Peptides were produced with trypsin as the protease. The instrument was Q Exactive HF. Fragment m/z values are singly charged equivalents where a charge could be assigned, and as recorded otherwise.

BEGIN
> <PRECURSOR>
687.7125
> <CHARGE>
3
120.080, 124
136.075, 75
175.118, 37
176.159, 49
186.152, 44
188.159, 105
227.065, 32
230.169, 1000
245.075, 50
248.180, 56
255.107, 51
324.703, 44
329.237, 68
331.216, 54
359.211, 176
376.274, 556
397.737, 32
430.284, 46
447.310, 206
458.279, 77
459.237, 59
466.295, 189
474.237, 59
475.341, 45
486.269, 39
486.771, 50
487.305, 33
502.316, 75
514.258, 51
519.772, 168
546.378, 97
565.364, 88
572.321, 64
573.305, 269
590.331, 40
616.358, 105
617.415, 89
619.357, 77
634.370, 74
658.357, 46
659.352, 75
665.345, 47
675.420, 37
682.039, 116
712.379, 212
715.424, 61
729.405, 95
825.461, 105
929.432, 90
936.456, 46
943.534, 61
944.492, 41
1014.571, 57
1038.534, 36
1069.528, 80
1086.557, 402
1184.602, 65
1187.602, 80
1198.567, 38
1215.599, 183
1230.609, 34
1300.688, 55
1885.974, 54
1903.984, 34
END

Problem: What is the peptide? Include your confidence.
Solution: [TMT6plex]-VHVTQEDFQMAVAK[TMT6plex]
Chance of being right: 99%
Other contenders: none in contention

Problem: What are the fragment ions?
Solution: 230.169 is intact tag, 376.274 is y1, 447.310 is y2, 466.295 is b2, 519.772 is b7^2, 120.080 is F immonium, 682.039 is p-17^3, 546.378 is y3, 617.415 is y4, 565.364 is b3, 329.237 is b1, 430.284 is y2-17, 324.703 is b4-18^2, 1038.534 is b7, 397.737 is b5^2

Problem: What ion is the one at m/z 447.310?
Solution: The ion observed at m/z 447.310 is y2. It represents the last 2 residues (AK), charge 1+.

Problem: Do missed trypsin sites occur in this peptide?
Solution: There are none.

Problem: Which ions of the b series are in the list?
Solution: b1, b2, b3, b5 and b7.

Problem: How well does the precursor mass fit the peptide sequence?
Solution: The calculated m/z comes out at 687.7116, for an error of +1.3 ppm.